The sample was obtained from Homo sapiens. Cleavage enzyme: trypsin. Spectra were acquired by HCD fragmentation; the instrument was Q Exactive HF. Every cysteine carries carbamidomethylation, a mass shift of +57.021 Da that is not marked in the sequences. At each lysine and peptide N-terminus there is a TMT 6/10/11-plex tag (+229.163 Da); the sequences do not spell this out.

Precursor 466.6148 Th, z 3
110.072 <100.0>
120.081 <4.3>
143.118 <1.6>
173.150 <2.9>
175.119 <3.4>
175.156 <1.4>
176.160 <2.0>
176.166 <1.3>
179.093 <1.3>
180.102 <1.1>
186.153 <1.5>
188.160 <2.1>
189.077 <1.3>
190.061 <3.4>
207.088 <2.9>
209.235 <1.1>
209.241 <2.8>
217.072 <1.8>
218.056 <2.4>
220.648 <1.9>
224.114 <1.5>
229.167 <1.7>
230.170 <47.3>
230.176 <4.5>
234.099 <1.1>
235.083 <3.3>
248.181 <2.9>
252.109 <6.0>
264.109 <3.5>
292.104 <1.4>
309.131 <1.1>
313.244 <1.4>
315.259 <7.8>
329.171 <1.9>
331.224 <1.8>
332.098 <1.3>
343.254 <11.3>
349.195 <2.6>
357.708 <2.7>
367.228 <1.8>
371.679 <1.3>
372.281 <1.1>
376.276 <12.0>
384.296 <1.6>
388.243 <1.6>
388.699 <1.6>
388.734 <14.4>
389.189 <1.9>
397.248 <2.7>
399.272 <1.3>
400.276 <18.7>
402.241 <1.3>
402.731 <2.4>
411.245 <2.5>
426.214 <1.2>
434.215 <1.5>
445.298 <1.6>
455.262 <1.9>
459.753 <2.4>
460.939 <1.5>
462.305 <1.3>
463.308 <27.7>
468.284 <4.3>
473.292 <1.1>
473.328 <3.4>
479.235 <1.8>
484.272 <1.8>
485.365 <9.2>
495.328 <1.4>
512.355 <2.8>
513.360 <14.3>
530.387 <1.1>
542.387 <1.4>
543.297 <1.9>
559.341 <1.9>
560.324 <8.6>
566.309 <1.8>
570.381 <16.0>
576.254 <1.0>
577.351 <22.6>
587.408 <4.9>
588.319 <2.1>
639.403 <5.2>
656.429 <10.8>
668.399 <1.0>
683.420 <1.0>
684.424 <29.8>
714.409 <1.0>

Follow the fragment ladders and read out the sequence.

The precursor ion (m/z 466.6148, charge 3+) has a neutral mass of 1396.823 Da.

y series (read from the C-terminus; start 19.018, water plus a proton):
y1 376.276: +357.258 = K(+229.16)
y2 463.308: +87.032 = S
y3 577.351: +114.043 = N
y4 714.409: +137.058 = H
From: last y ion; to: whole peptide (MH+); difference: 683.42 = a gap, not read here

b series, read from the N-terminus, beginning at a proton (1.007):
b1 343.254: +342.247 = L/I with the terminal +229.16
b2 400.276: +57.022 = G
b3 513.360: +113.084 = L/I
b4 570.381: +57.021 = G
b5 684.424: +114.043 = N

The peptide IGIGNHNSK is the match, with a theoretical mass of 1396.819 Da. These steps cannot tell L from I.

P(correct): 0.99
Annotation:
y1 +K	376.28
y2 +S	463.31
y3 +N	577.35
y4 +H	714.41
y4++	357.71
b1 +I	343.25
b2 +G	400.28
b3 +I	513.36
b4 +G	570.38
b5 +N	684.42
b6++ +H	411.25
y2-H2O	445.30
y3-H2O	559.34
y3-NH3	560.32
y4-NH3++	349.20
b6-H2O++	402.24
b6-NH3++	402.73
b7-NH3++	459.75
a1	315.26
a2	372.28
a3	485.37
a4	542.39
a5	656.43
parent-NH3+++	460.94
internal NH-CO	224.11
internal NH	252.11
internal GNH	309.13
H immonium	110.07
cleaved tag	230.17